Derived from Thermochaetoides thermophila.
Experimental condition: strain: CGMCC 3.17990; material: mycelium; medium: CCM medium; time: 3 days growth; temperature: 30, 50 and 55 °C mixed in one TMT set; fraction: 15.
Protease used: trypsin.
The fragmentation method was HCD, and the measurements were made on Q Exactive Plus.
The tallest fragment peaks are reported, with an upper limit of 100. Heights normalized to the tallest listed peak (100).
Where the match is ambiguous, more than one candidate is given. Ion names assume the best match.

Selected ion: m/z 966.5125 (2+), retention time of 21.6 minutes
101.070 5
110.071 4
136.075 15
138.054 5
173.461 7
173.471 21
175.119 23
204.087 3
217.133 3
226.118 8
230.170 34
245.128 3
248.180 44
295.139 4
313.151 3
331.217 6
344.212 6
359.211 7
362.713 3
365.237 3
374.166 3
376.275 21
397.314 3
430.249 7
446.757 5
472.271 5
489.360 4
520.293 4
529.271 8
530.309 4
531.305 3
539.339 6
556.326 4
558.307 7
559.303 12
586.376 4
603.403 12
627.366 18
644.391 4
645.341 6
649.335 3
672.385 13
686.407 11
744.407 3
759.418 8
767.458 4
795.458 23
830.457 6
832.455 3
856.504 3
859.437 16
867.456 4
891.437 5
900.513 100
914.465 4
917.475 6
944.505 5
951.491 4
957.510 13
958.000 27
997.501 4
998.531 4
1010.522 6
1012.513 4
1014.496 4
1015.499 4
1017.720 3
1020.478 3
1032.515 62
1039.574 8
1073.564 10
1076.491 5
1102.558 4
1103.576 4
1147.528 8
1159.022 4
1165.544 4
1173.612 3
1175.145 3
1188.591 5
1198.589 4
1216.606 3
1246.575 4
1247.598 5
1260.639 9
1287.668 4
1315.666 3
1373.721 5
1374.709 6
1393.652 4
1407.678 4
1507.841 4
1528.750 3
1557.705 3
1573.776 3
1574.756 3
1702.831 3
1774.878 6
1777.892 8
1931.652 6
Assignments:
175.12,y1
900.51,y8
1173.61,y11
1260.64,y12
1373.72,y13
344.21,b1
472.27,b2
559.30,b3
672.39,b4
759.42,b5
830.46,b6
1032.52,b8
1216.61,b10
1315.67,b11
374.17,y3-NH3
1014.50,b8-H2O
1198.59,b10-H2O
531.31,a3
644.39,a4
1287.67,a11
957.51,parent-H2O++
958.00,parent-NH3++
101.07,immonium Q
230.17,whole tag
1015.50,b8-H2O 13C
Peptide matches:
1. (tmt)-NQSLSASDPSVILTDR | very strong, 99%
Modifications: a TMT 6/10/11-plex tag on the N-terminus | Formula: C78[13C]4H139N22[15N]O30 | Precursor mass error: -3.0 ppm | Share of listed intensity explained: 43% | Cleavages seen: 10 of 15 | Protein: Protein sip5 (CTHT_0046520, G0S9N4) | Protein positions: 398-413 | Protein's organism: Chaetomium thermophilum | Order not shown by the fragments: S7-D8, P9-S10, I12-D15
Further peaks fit a co-eluting peptide: (tmt)-EAQSVDGC(cam)AVFYK(tmt) (2+), giving y1 376.28, b2 430.25, y2 539.34, b3 558.31, b4 645.34, y3 686.41, b5 744.41, b6 859.44, y7 1073.56, b8 1076.49, b9 1147.53, y8 1188.59, b11 1393.65, y12 1573.78